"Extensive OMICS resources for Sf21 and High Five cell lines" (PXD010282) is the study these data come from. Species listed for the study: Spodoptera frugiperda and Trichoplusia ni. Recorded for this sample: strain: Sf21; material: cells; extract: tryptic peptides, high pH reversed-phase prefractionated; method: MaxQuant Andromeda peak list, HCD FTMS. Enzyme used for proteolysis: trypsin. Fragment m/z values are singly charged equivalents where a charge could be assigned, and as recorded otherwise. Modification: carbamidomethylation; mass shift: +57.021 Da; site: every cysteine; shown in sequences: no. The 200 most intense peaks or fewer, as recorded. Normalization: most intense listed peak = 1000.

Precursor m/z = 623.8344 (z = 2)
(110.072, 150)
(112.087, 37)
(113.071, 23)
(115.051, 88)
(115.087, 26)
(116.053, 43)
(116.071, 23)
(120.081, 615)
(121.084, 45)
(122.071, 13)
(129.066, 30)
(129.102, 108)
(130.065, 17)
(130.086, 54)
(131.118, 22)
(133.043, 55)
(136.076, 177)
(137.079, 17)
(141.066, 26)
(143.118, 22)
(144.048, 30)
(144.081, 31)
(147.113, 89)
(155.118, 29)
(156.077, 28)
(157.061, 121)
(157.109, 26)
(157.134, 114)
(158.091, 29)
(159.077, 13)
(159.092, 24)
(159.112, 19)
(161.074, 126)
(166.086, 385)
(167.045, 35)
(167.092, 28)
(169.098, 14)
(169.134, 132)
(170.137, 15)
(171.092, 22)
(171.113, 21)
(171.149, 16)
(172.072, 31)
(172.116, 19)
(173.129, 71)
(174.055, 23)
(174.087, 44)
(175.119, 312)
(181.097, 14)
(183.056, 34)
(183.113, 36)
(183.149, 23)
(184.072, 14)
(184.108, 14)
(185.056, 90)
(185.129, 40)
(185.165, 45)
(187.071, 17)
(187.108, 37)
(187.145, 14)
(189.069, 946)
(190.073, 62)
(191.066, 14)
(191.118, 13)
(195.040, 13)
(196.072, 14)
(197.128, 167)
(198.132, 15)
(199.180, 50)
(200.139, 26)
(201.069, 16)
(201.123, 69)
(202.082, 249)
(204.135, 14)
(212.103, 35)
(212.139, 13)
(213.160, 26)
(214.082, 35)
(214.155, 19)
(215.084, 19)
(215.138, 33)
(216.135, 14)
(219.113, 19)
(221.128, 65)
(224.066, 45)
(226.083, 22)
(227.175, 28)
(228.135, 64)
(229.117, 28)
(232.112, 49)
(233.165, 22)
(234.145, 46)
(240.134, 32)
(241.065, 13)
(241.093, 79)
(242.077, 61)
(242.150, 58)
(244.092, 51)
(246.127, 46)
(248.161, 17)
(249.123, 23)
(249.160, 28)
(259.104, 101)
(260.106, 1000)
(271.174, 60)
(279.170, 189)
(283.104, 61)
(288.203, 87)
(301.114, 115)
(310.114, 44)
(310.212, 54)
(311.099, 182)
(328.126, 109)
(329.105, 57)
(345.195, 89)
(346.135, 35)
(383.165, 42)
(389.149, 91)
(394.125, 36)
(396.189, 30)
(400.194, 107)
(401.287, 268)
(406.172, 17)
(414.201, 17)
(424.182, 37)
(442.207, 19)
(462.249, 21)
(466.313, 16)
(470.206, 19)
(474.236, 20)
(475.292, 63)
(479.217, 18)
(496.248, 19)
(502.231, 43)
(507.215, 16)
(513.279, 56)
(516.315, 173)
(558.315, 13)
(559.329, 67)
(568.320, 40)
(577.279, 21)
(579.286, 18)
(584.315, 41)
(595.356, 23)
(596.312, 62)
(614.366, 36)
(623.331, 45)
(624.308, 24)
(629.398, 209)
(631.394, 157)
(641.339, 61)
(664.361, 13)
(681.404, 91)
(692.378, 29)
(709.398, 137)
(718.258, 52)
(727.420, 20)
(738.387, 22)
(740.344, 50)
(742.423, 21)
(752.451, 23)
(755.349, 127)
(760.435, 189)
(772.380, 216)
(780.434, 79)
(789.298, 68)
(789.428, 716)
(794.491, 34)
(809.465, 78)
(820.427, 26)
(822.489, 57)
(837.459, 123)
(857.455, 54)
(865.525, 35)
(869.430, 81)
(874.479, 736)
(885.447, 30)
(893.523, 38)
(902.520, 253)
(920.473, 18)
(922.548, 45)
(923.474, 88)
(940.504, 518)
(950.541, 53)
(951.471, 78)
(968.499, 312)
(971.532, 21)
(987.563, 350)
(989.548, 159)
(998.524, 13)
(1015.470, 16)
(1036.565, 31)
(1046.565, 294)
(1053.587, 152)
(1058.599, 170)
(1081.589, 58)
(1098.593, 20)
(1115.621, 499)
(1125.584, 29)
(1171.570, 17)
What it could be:
1) MGALNERPVIF, probability 99%
Share of listed intensity explained: 49%
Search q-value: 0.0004
Cleavage: one end was not made by the enzyme
Residues whose order the peaks leave open: none
Peak assignments: y1 166.086, y2 279.170, y4 475.292, y5 631.394, y6 760.435, y7 874.479, y8 987.563, y9 1058.599, y10 1115.621, y10²⁺ 558.315, b2 189.069, b3 260.106, b7 772.380, b8 869.430, b9 968.499, b10 1081.589, y5-NH3 614.366, y6-H2O 742.423, y7-NH3 857.455, y10-NH3 1098.593, b5-NH3 470.206, b7-NH3 755.349, b9-NH3 951.471, a2 161.074, a3 232.112, a9 940.504, a10 1053.587, int. GA 129.066, int. AL-CO 157.134, int. PV-CO 169.134, int. AL 185.129, int. VI-CO 185.165, int. PV 197.128, int. LN-CO 200.139, int. VI 213.160, int. NE-H2O 226.083, int. LN 228.135, int. GAL 242.150, int. NE 244.092, int. PVI 310.212, int. NER 400.194, int. RPVI 466.313, int. LNER 513.279, R-NH3 immonium 112.087, F immonium 120.081, F immonium 13C 121.084, int. PV-CO 13C 170.137, b2 13C 190.073, int. PV 13C 198.132